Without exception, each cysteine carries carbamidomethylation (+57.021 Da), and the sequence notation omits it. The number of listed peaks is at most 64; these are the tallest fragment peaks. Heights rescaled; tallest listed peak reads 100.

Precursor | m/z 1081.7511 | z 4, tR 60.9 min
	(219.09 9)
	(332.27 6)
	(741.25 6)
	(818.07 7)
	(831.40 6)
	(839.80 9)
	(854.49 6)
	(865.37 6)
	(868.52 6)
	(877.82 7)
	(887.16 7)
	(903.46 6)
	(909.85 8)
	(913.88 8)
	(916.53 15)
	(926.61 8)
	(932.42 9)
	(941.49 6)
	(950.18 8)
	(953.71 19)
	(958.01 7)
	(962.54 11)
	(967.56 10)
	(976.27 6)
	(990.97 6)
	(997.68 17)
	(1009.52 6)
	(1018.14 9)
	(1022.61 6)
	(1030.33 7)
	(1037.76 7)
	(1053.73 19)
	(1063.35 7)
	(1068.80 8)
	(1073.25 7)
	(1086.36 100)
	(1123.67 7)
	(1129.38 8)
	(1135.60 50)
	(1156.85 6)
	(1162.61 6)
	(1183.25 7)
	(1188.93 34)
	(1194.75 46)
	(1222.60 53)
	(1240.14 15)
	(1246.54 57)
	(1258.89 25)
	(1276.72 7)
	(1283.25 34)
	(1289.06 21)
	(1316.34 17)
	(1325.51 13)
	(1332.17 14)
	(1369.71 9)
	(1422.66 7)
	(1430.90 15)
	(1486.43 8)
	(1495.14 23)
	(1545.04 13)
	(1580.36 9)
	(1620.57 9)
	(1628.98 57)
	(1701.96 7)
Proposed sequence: SMLEQATCFPAVENDDKPANLSPTLREFMDNEQLCPR
Reliability: almost certain, 99%
Also possible: none found
PTMs: only the fixed ones | Formula: C182H287N51O63S4 | Calculated monoisotopic mass: 4322.9705 Da | Precursor error: +1.1 ppm | Bonds covered: 18 of 36 | Source protein: Alpha-fetoprotein-like (LOC110089944, A0A6J0VBV7) | Taxon: Pogona vitticeps
What each peak is: y7 = 916.53, y9 = 1162.61, y13²⁺ = 854.49, y15²⁺ = 953.71, y20²⁺ = 1194.75, y21³⁺ = 839.80, y22²⁺ = 1316.34, y22³⁺ = 877.82, y24²⁺ = 1430.90, y25²⁺ = 1495.14, y26²⁺ = 1545.04, y26³⁺ = 1030.33, y27²⁺ = 1580.36, y28²⁺ = 1628.98, y28³⁺ = 1086.36, y29³⁺ = 1135.60, y30³⁺ = 1188.93, y31³⁺ = 1222.60, y33³⁺ = 1289.06, y35³⁺ = 1369.71, b2 = 219.09, b3 = 332.27, y25-H2O²⁺ = 1486.43, y29-H2O³⁺ = 1129.38, y32-H2O³⁺ = 1240.14, b8-H2O = 903.46, y21²⁺ or b23²⁺ = 1258.89

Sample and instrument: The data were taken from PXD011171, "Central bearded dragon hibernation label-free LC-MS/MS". Material from Pogona vitticeps was analysed. Digestion protease: trypsin. Data were collected on Orbitrap Fusion Lumos. Fragments were measured at unit resolution, so match them within 0.5 m/z.